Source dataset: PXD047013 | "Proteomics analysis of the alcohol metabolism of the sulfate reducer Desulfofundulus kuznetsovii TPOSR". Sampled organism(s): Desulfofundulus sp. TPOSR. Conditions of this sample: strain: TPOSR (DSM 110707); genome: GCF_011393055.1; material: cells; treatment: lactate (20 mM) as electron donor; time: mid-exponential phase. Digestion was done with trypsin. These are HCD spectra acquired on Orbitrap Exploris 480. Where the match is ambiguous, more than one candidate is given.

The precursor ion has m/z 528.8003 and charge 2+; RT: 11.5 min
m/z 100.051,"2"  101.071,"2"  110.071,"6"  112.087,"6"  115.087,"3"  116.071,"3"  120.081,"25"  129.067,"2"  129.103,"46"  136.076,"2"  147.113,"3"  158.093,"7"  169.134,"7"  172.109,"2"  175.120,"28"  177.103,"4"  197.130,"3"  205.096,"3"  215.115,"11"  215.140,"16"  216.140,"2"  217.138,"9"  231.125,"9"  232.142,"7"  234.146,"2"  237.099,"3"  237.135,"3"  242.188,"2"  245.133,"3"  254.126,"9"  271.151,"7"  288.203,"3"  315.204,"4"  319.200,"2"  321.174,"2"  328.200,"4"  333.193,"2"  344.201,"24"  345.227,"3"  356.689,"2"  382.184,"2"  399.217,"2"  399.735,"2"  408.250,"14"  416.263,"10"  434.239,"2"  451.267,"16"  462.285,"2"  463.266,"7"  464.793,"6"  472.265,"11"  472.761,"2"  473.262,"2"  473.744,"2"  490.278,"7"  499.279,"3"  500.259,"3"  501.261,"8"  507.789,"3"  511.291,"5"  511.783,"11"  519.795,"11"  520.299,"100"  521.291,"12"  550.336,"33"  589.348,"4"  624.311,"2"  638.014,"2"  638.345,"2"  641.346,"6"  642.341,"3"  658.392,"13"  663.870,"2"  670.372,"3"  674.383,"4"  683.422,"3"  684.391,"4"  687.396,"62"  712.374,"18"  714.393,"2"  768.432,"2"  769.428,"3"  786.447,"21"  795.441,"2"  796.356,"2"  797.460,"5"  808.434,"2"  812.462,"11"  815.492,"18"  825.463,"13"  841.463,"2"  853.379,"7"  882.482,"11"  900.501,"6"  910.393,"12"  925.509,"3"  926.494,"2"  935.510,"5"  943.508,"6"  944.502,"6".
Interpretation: NRQEIAIGR
Confidence in the match: near certain
Formula: C43H77N17O14
Calculated mass: 1055.5836 Da
Error: +2.3 ppm
Cleavages seen: 6 of 8
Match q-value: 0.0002
Ions assigned: y1 = 175.12; y2 = 232.14; y3 = 345.23; y4 = 416.26; y6 = 658.39; y7 = 786.45; b2 = 271.15; b5 = 641.35; b5^2 = 321.17; b6 = 712.37; b6^2 = 356.69; b7 = 825.46; b8 = 882.48; y1-NH3 = 158.09; y2-NH3 = 215.12; y3-NH3 = 328.20; y7-NH3 = 769.43; y8-NH3^2 = 463.27; b2-NH3 = 254.13; b3-NH3 = 382.18; b5-NH3 = 624.31; b7-NH3 = 808.43; parent-H2O^2 = 519.80; immonium Q = 101.07; immonium R-NH3 = 112.09